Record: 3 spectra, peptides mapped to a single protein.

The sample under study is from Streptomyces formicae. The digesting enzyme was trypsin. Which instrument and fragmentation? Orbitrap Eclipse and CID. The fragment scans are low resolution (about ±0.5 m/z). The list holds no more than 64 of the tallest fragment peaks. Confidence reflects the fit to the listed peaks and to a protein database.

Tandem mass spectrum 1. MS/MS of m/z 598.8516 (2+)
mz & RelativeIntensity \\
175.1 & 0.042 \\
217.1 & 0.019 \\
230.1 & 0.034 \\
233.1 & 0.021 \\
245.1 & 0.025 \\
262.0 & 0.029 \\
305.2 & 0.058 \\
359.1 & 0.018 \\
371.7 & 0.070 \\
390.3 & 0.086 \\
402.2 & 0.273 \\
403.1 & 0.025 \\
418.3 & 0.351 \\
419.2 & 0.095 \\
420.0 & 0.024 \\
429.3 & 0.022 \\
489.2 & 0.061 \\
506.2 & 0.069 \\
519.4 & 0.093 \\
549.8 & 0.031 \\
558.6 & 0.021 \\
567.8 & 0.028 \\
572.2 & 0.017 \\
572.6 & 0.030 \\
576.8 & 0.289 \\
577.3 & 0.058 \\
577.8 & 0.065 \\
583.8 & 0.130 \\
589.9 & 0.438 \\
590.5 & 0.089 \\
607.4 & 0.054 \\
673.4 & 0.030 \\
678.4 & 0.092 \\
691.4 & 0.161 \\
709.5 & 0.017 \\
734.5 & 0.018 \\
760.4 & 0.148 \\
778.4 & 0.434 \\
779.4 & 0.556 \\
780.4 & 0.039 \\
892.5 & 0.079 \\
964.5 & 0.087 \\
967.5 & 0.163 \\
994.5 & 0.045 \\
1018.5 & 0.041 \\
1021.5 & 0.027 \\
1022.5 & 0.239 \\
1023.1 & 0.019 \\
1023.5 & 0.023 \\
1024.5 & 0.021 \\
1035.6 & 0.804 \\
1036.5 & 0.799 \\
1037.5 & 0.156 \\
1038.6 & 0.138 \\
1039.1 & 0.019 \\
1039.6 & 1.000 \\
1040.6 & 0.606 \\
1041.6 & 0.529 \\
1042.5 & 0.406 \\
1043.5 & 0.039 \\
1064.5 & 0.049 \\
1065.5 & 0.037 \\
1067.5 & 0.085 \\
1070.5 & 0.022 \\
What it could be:
- (+304.21)-LTATSPFR	0.99
Interpreted peaks: y1 175.1, y3 419.2, y4 506.2, y5 607.4, y6 678.4, y7 779.4, b1 418.3, b2 519.4, b4 691.4, b5 778.4, b7 1022.5, y2-NH3 305.2, y3-NH3 402.2, y4-NH3 489.2, b4-H2O 673.4, b5-H2O 760.4, a1 390.3, parent-H2O++ 589.9, y3-NH3 M+1 403.1, y7 M+1 780.4

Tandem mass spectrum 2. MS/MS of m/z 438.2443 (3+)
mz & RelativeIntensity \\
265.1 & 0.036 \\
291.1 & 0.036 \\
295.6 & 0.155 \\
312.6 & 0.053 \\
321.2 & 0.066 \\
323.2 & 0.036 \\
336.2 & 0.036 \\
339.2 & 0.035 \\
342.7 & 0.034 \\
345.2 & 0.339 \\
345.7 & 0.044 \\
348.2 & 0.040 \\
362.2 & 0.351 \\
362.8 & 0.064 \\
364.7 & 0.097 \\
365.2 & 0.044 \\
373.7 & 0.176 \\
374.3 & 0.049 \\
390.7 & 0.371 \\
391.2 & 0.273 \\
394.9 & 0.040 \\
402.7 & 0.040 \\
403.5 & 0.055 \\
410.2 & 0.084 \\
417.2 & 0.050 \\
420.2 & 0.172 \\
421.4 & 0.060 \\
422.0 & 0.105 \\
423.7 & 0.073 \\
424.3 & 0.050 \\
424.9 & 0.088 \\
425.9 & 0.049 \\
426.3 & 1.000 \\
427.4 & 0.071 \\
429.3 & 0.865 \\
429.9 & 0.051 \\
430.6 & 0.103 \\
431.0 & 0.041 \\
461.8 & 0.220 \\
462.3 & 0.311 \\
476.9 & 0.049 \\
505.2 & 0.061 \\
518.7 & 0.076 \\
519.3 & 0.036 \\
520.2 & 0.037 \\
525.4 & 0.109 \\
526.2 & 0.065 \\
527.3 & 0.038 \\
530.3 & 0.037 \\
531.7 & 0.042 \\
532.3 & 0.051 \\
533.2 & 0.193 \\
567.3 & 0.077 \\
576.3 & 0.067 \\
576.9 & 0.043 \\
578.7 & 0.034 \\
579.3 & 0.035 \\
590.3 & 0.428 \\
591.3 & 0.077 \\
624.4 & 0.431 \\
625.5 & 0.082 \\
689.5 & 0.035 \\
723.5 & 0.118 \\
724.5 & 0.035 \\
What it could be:
- (+304.21)-YGVVGAASER	0.99
Interpreted peaks: y3 391.2, y4 462.3, y5 533.2, y6 590.3, y6++ 295.6, y7 689.5, y7++ 345.2, b2 525.4, b3 624.4, b4 723.5, b5++ 390.7, b6++ 426.3, b7++ 461.8, y6 M+1 591.3, b3 M+1 625.5, b4 M+1 724.5

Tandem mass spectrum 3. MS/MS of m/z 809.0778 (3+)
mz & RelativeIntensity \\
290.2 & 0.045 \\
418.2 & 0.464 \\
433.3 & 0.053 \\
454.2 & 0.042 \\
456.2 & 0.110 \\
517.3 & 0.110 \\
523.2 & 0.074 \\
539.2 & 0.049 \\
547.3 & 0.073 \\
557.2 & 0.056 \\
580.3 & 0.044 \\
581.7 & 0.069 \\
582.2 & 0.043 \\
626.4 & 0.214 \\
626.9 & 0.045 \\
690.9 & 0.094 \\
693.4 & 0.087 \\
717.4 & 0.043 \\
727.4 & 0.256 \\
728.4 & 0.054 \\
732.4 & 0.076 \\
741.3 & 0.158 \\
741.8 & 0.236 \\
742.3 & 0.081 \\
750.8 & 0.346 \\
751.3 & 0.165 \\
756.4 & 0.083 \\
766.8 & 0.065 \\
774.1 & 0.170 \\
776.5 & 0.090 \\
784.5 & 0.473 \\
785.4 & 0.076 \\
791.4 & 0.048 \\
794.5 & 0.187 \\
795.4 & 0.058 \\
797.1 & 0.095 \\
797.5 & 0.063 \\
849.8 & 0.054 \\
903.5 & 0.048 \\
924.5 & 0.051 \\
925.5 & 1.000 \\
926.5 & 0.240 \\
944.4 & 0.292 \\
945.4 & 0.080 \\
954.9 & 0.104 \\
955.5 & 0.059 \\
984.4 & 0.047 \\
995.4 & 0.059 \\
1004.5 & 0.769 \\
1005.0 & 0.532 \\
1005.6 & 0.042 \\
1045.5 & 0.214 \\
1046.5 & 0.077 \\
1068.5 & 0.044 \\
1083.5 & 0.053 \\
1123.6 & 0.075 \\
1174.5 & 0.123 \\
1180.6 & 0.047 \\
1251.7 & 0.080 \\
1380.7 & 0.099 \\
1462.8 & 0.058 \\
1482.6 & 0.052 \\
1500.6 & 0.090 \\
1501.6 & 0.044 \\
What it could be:
- (+304.21)-QFLTMPTGAETC(+57.02)GPLVQDR	0.99
Interpreted peaks: y2 290.2, y3 418.2, y4 517.3, y6 727.4, y7 784.5, y8 944.4, y9 1045.5, y9++ 523.2, y10 1174.5, y14 1500.6, y14++ 750.8, b1 433.3, b2 580.3, b3 693.4, b4 794.5, b5 925.5, b7 1123.6, b8 1180.6, b9 1251.7, b9++ 626.4, b10 1380.7, b10++ 690.9, b11++ 741.3, b13++ 849.8, b15++ 954.9, b16++ 1004.5, b17++ 1068.5, y14-H2O 1482.6, b4-H2O 776.5, b11-H2O++ 732.4, b16-H2O++ 995.4, y6 M+1 728.4, y7 M+1 785.4, b4 M+1 795.4, y8 M+1 945.4, y9 M+1 1046.5, y14 M+1 1501.6

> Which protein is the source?
Phosphatase (KY5_4167, A0A291QCK8).

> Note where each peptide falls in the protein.
LTATSPFR (238-245), YGVVGAASER (313-322), QFLTMPTGAETCGPLVQDR (632-650).

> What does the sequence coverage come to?
37 of 699 residues; coverage 5%.